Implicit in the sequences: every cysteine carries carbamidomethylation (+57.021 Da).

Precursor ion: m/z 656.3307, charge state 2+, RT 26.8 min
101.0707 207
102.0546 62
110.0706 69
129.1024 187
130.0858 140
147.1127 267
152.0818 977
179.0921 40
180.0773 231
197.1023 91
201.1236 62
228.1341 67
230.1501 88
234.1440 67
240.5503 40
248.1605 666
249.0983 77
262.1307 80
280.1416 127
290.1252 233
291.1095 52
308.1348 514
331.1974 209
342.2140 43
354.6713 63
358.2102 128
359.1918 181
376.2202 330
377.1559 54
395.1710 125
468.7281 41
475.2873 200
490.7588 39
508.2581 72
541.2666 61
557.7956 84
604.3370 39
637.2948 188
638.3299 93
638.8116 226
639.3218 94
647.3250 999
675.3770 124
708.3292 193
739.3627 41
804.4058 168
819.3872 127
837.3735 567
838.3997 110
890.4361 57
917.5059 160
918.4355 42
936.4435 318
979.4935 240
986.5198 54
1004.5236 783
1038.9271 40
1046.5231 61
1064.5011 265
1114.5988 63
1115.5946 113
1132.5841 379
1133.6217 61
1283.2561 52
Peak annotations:
101.0707 → imm Q
102.0546 → imm E
110.0706 → imm H
129.1024 → y1-H2O
130.0858 → y1-NH3
147.1127 → y1
152.0818 → a1
180.0773 → b1
201.1236 → internal SL
228.1341 → internal VQ
230.1501 → y2-H2O
248.1605 → y2
280.1416 → a2
290.1252 → b2-H2O
291.1095 → b2-NH3
308.1348 → b2
354.6713 → b6^2
358.2102 → y3-H2O
359.1918 → y3-NH3
376.2202 → y3
377.1559 → b3-H2O
395.1710 → b3
468.7281 → b8^2
475.2873 → y4
508.2581 → b4
557.7956 → y10-H2O^2
604.3370 → y5
637.2948 → b5
647.3250 → p-H2O^2
675.3770 → y6
708.3292 → b6
804.4058 → y7
837.3735 → b7
917.5059 → y8
918.4355 → b8-H2O
936.4435 → b8
986.5198 → y9-H2O
1004.5236 → y9
1064.5011 → b9
1132.5841 → y10
Proposed sequence: [+42.0106]-HQSLEAEVQTK
Certainty: firm
PTMs: acetylation on the N-terminus | Formula: C55H90N16O21 | Calculated monoisotopic mass: 1310.6466 Da | Bonds covered: 10 of 10 | Source protein: Spectrin alpha chain, erythrocytic 1 (SPTA1, P02549) | Organism: Homo sapiens

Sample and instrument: Material from Homo sapiens was analysed. For digestion, trypsin was used. Precursors were fragmented using HCD.